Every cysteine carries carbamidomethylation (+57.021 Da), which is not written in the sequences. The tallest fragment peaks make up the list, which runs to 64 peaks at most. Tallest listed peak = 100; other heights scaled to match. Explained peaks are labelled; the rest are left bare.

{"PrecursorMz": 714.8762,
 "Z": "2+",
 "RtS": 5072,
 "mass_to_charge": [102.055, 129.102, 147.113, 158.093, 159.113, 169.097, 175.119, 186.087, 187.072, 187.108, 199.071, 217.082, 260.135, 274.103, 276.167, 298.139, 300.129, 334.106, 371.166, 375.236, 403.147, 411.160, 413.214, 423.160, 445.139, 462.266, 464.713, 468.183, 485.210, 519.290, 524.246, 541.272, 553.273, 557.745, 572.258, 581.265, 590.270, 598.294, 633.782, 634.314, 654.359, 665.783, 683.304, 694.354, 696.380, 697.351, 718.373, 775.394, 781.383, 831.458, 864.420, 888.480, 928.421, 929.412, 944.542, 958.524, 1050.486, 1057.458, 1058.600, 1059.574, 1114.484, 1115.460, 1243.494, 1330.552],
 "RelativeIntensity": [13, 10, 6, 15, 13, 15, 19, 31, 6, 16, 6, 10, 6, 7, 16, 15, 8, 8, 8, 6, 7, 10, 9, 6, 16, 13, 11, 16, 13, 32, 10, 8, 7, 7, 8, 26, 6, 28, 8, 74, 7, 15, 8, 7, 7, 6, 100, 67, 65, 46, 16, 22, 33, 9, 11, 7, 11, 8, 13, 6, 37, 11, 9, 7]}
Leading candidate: not identified
Measured neutral mass: 1427.738 Da

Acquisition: Digest: trypsin. Fragmentation was carried out by HCD, with Q Exactive as the instrument.